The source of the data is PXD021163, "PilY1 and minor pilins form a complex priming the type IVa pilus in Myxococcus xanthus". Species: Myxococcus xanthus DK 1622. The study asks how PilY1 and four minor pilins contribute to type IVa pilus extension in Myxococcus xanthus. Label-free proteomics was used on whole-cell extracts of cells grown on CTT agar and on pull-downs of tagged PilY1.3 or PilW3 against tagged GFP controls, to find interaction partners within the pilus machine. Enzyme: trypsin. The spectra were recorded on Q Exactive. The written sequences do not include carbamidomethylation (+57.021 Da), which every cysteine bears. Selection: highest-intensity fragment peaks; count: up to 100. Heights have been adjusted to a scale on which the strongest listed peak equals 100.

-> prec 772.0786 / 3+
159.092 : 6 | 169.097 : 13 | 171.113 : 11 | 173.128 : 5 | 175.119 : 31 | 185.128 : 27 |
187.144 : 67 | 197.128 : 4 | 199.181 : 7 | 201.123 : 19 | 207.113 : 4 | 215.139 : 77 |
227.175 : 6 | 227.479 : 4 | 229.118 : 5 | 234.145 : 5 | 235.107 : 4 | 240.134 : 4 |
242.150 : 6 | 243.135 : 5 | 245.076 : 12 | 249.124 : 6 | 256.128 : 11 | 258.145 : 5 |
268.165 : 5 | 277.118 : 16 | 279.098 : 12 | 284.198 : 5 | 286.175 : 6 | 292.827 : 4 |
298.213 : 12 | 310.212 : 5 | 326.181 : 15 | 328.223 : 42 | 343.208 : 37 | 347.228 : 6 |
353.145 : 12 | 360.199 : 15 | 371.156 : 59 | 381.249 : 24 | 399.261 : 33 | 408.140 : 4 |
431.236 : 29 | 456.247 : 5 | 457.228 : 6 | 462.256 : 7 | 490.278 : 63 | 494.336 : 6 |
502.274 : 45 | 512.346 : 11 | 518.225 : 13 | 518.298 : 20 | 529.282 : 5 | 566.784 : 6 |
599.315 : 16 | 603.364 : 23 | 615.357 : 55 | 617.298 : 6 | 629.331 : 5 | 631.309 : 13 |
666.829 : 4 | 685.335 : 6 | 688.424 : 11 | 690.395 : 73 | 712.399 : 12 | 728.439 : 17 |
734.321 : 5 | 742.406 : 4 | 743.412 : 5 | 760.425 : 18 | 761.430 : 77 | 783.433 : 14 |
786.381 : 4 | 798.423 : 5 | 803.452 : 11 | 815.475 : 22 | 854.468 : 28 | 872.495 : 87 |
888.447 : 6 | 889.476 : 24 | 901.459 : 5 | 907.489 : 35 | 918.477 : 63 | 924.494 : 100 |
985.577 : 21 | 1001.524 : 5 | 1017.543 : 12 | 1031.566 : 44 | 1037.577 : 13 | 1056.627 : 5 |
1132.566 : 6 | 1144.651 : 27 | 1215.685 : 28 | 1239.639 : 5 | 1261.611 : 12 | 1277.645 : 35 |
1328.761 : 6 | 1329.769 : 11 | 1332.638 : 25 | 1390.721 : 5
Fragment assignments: y1 175.119, y3 343.208, y4 490.278, y5 603.364, y6 690.395, y7 761.430, y8 924.494, y9 1037.577, y11 1239.639, b2 277.118, b4 518.298, b6 760.425, b7 907.489, b11 1277.645, b12 1390.721, y3-NH3 326.181, y7-H2O 743.412, b5-H2O 629.331, b6-H2O 742.406, b7-H2O 889.476, a2 249.124, internal-PAS 256.128, internal-PASD 371.156
Rank 1: EFIKELFPASDIYASLFPAR (99%)
Modified residues: none; Molecular formula: C111H164N24O30; Calculated mass: 2313.2045 Da; Mass error: +4.1 ppm; Explained intensity: 36%; Bonds covered: 13 of 19; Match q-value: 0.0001; Organism: Myxococcus xanthus; Precursor neutral mass: 2313.214 Da; Order not fixed by the main ion series: E1-F2, I3-K4, E5-L6, P8-A9, S10-D11, P18-A19
Looks chimeric with: KDGQAVLAAYDEALGSLLAAANR, 3+, precursor 773.08. Ions: y3 360.199, y4 431.236, y5 502.274, b6 599.315, y6 615.357, b7 712.399, y7 728.439, b8 783.433, y8 815.475, b9 854.468, y9 872.495, y10 985.577, b10 1017.543, b11 1132.566, b12 1261.611, b13 1332.638